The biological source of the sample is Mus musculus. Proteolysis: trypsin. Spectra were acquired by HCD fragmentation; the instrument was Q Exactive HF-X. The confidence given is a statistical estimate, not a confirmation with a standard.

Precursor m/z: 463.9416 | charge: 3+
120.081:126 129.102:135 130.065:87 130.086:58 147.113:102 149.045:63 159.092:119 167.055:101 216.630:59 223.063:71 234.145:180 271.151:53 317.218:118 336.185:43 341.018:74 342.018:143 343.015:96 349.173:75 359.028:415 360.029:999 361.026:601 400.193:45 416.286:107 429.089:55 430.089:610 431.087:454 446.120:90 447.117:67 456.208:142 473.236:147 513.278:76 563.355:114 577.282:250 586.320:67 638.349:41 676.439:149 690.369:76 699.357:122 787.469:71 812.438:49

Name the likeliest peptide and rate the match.
KETNIQLFVGLK
Confidence: 0.99

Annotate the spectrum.
147.11 → y(1)
317.22 → y(3)
416.29 → y(4)
563.36 → y(5)
676.44 → y(6)
473.24 → b(4)
586.32 → b(5)
129.10 → y(1)-H2O
130.09 → y(1)-NH3
787.47 → y(7)-NH3
456.21 → b(4)-NH3
120.08 → imm. F
Likely co-fragmented peptide: NERLWLLDDSK/3 at m/z 463.58, with y(2) 234.15, y(3) 349.17, b(3) 400.19, b(4) 513.28, y(5) 577.28, y(6) 690.37, b(5) 699.36, b(6) 812.44